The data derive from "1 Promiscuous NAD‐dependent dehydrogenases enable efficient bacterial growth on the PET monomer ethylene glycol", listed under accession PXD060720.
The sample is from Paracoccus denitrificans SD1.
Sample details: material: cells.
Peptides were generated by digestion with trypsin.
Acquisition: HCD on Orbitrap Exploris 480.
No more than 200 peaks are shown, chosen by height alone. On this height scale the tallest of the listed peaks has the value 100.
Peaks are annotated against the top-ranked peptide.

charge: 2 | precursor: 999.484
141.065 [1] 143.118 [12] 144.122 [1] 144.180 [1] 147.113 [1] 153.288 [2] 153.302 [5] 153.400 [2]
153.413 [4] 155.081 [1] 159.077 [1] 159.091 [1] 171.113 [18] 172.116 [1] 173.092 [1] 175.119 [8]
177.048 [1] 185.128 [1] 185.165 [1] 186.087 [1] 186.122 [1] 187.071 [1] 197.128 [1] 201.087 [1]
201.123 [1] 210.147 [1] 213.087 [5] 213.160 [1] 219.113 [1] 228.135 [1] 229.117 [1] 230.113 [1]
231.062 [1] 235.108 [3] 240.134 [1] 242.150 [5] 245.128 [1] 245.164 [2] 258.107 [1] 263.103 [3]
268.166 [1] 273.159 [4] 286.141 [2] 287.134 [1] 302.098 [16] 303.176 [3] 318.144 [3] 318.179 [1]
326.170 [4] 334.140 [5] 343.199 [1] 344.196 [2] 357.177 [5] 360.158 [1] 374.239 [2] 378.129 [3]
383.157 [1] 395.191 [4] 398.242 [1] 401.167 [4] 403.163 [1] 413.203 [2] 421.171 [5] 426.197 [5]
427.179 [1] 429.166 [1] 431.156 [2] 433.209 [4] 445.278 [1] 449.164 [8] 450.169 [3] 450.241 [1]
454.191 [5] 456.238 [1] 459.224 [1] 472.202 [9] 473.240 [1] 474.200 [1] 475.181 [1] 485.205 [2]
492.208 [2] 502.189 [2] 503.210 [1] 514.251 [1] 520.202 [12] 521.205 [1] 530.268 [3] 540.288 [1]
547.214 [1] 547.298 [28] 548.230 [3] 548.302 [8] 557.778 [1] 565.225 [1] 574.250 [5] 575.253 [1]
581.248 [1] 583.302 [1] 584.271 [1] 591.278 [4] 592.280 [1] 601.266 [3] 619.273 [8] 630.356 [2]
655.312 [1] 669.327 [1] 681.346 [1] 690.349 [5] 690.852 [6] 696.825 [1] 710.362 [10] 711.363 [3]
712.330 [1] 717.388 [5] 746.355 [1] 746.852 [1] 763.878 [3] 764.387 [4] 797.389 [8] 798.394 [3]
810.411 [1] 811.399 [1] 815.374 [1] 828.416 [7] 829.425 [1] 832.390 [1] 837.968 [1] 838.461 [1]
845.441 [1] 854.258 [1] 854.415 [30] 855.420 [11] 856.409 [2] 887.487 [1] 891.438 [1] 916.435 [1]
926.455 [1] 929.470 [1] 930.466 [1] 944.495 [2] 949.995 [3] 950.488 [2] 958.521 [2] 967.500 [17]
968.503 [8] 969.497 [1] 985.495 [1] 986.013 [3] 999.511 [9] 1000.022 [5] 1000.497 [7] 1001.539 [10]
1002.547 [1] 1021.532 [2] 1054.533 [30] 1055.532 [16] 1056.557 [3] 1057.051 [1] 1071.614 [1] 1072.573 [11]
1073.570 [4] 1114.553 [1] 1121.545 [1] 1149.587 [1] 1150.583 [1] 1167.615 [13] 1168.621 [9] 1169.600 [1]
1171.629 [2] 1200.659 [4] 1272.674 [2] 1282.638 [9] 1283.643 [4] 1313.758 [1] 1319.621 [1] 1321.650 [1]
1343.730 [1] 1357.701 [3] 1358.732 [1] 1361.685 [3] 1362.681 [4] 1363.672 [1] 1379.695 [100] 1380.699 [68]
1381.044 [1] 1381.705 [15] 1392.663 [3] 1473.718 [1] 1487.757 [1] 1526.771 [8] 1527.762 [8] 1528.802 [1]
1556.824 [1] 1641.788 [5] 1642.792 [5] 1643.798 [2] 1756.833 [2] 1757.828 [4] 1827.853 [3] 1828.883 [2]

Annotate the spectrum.
143.118 → a2
144.122 → a2 isotope
159.077 → int AD-CO
171.113 → b2
172.116 → b2 isotope
175.119 → y1
187.071 → int AD
201.123 → int LS
213.087 → int PD
229.117 → int DL
231.062 → int DD
235.108 → int DF-CO
242.150 → b3
245.128 → int FP
263.103 → int DF
286.141 → int VAD
302.098 → int ADD
303.176 → y2
326.170 → int PDL
357.177 → b4
360.158 → int DFP
378.129 → int DDF
401.167 → int VADD
413.203 → int PDLS
449.164 → int ADDF
450.169 → int ADDF isotope
450.241 → y3
454.191 → b5-H2O
472.202 → b5
473.240 → int FPDL
475.181 → int DDFP
530.268 → y4-NH3
547.298 → y4
548.302 → y4 isotope
591.278 → a6
592.280 → a6 isotope
601.266 → b6-H2O
619.273 → b6
681.346 → y12-H2O 2+
690.349 → y12 2+
690.852 → y12 2+ isotope
710.362 → y5
711.363 → y5 isotope
763.878 → y13 2+
797.389 → y6
798.394 → y6 isotope
854.415 → y7
855.420 → y7 isotope
967.500 → y8
968.503 → y8 isotope
1054.533 → y9
1055.532 → y9 isotope
1150.583 → y10-NH3
1167.615 → y10
1168.621 → y10 isotope
1282.638 → y11
1283.643 → y11 isotope
1361.685 → y12-H2O
1362.681 → y12-H2O isotope
1379.695 → y12
1380.699 → y12 isotope
1381.705 → y12 2nd isotope
1526.771 → y13
1527.762 → y13 isotope
1641.788 → y14
1642.792 → y14 isotope
1643.798 → y14 2nd isotope
1827.853 → y16

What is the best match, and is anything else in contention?
AVADDFPDLSLGSYPFQR
Probability: 0.99

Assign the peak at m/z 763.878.
m/z 763.878 is identified as y13 2+, representing the last 13 residues (FPDLSLGSYPFQR), charge 2+.

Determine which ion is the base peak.
The identity of the m/z 1379.695 peak is y12: the last 12 residues (PDLSLGSYPFQR), charge 1+.